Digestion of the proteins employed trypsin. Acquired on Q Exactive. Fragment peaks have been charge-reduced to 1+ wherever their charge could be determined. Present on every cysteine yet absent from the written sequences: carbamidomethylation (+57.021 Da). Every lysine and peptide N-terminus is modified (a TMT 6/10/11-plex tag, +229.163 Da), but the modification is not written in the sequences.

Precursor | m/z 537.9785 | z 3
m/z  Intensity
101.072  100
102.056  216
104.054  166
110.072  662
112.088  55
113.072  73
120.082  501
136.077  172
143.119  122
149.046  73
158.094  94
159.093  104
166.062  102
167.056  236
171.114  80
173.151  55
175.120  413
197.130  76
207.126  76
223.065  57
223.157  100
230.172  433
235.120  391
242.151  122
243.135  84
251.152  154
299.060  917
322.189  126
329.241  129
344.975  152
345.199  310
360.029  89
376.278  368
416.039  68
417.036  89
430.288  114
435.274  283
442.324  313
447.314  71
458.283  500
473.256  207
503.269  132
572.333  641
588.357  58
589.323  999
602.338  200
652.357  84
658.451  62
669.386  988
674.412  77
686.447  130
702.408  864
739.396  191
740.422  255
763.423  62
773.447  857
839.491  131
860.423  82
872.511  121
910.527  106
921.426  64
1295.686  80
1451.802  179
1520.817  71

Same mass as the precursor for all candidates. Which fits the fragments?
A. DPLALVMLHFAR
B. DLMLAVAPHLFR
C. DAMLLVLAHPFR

Select B (DLMLAVAPHLFR). Looking at matched b and y ions, we get 3 for A, 14 for B and 7 for C.

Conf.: near certain
Peaks accounted for: 104.05 -> imm. M; 110.07 -> imm. H; 112.09 -> imm. R-NH3; 120.08 -> imm. F; 143.12 -> internal-AV-CO; 158.09 -> y1-NH3; 171.11 -> internal-AV; 175.12 -> y1; 207.13 -> internal-PH-CO; 223.16 -> internal-HL-CO; 230.17 -> tag ion; 235.12 -> internal-PH; 242.15 -> internal-AVA; 251.15 -> internal-HL; 322.19 -> y2; 345.20 -> b1; 430.29 -> a2; 435.27 -> y3; 458.28 -> b2; 572.33 -> y4; 589.32 -> b3; 652.36 -> y5-NH3; 669.39 -> y5; 674.41 -> a4; 702.41 -> b4; 740.42 -> y6; 773.45 -> b5; 839.49 -> y7; 872.51 -> b6; 910.53 -> y8